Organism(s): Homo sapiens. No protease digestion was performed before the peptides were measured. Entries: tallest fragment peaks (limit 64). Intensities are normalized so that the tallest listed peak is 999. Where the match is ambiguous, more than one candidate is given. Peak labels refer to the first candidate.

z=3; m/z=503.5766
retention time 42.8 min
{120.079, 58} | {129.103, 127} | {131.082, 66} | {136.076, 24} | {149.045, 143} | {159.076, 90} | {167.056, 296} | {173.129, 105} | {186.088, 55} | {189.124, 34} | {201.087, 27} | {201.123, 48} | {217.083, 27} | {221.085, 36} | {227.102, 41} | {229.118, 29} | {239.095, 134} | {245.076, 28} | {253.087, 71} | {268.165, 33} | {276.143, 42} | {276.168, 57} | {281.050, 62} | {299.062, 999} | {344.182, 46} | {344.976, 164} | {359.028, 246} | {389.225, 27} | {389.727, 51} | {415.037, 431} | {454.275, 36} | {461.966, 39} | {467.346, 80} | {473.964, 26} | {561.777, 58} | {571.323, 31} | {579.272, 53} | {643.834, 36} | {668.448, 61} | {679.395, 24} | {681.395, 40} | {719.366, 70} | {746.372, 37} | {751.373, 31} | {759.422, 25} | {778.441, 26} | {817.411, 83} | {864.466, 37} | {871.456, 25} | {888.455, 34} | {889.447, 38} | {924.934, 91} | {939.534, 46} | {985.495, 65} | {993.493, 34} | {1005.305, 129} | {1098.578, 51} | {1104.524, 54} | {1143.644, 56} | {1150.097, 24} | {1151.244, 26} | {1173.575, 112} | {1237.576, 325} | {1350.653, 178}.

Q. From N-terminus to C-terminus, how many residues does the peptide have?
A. The peptide has 13 residues.

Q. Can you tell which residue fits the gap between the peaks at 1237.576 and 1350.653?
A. The gap amounts to 113.077; the matching residue is leucine or isoleucine (L/I) at residue mass 113.084.

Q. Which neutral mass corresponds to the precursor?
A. From (m/z − 1.00728) × 3 we get 1507.708 Da.

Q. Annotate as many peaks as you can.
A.
1237.58 y10
1350.65 y11
1173.58 y10-CH4SO
159.08 b2
253.09 y2
131.08 a2
561.78 y9^2+
1104.52 y9-H2O
864.47 y7
993.49 y8
751.37 y6

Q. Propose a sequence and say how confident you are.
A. ASLDEELDRVKM[Oxidation]S (0.99)

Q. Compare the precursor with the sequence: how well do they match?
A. The error is -7.2 ppm, given a calculated m/z of 503.5802.

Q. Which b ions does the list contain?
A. b2.

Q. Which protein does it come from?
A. Stomatin-like protein 2, mitochondrial (STOML2, Q9UJZ1), residues 344 to 356.

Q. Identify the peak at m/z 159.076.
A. mz=159.076; ion=b2; description=the first 2 residues (AS), charge 1+